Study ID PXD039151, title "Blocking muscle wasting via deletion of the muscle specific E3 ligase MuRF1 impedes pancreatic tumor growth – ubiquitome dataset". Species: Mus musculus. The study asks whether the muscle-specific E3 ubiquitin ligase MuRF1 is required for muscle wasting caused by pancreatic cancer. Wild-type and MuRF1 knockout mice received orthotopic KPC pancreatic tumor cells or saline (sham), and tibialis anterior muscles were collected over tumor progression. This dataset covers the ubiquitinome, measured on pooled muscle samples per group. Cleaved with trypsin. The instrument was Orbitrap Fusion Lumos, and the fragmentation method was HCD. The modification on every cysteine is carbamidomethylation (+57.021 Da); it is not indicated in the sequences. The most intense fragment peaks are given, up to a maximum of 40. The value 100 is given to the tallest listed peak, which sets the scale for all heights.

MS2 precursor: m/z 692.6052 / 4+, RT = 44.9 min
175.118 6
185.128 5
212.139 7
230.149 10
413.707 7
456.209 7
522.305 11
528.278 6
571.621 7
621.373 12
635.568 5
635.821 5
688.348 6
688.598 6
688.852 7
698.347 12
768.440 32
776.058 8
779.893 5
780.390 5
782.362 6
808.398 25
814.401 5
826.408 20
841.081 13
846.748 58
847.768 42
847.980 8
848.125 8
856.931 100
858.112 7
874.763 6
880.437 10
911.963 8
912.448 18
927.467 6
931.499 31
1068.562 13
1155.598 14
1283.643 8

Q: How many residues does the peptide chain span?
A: It has 23 residues.

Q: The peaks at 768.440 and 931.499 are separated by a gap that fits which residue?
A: The interval measures 163.059 and matches tyrosine (Y), residue mass 163.063.

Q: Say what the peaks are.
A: 175.118 y1 +R; 522.305 y4 +ALY; 621.373 y5 +V; 768.440 y6 +F; 931.499 y7 +Y; 1068.562 y8 +H; 1155.598 y9 +S; 1283.643 y10 +Q; 779.893 y12++ +FQ; 808.398 y13++ +G; 856.931 y14++ +P; 571.621 y14+++; 776.058 y19+++; 814.401 y20+++ +D; 846.748 y21+++ +P; 880.437 y22+++ +T; 230.149 b2 +KT; 528.278 b9++; 911.963 y15-H2O++; 912.448 y15-NH3++; 212.139 b2-H2O; 782.362 b7-NH3; 688.348 parent-NH3++++; 185.128 internal-AL; 456.209 internal-PDDK; 698.347 internal-PDDKNK; 688.598 parent-NH3++++ isotope; 688.852 parent-NH3++++ 2nd isotope; 780.390 y12++ isotope

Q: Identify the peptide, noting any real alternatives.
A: KTPDDKNKQPGFQQSHYFVALYR
P(correct): 99%

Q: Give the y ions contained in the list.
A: y1, y4, y5, y6, y7, y8, y9, y10, y12, y13, y14, y19, y20, y21 and y22.